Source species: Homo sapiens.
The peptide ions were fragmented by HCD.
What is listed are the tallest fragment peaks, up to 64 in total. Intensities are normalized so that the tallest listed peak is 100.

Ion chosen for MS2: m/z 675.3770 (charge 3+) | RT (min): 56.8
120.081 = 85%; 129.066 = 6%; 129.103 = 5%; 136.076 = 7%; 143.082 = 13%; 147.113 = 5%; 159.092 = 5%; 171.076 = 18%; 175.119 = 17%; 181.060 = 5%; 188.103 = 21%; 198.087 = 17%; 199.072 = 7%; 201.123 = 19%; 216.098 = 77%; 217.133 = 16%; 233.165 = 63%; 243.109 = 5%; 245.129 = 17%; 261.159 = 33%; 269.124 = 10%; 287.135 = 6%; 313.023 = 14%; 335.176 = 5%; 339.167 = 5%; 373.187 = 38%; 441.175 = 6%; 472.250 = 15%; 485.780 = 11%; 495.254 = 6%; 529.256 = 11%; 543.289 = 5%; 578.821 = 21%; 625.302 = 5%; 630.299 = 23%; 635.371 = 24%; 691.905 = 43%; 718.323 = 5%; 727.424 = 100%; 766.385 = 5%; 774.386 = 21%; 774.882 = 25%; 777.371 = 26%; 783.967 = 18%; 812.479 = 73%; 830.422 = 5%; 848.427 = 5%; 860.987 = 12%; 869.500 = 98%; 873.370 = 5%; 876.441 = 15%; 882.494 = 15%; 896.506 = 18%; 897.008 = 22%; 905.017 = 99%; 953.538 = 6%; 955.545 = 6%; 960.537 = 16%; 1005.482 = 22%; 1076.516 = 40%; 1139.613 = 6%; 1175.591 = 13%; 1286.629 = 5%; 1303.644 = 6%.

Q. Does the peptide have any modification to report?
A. None.

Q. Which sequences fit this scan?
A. NTANGIALLWAPRPFNLR - 0.99

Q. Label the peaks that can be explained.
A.
y1: 175.119
y8++: 485.780
y9++: 578.821
y11++: 691.905
y12++: 727.424
y13++: 783.967
y14++: 812.479
y15++: 869.500
y16++: 905.017
y17++: 955.545
b2: 216.098
b3: 287.135
y7-NH3: 882.494
y8-NH3: 953.538
y9-NH3: 1139.613
y15-NH3++: 860.987
y16-NH3++: 896.506
b2-H2O: 198.087
b2-NH3: 199.072
b3-H2O: 269.124
b5-NH3: 441.175
a2: 188.103
int PF-CO: 217.133
int ANG: 243.109
int PF: 245.129
imm F: 120.081
imm W: 159.092
y16-NH3++ isotope: 897.008

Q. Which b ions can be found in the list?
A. b2 and b3.

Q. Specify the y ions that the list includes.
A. y1, y8, y9, y11, y12, y13, y14, y15, y16 and y17.

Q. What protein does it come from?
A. Pre-mRNA-processing-splicing factor 8 (PRPF8, Q6P2Q9), residues 397 to 414.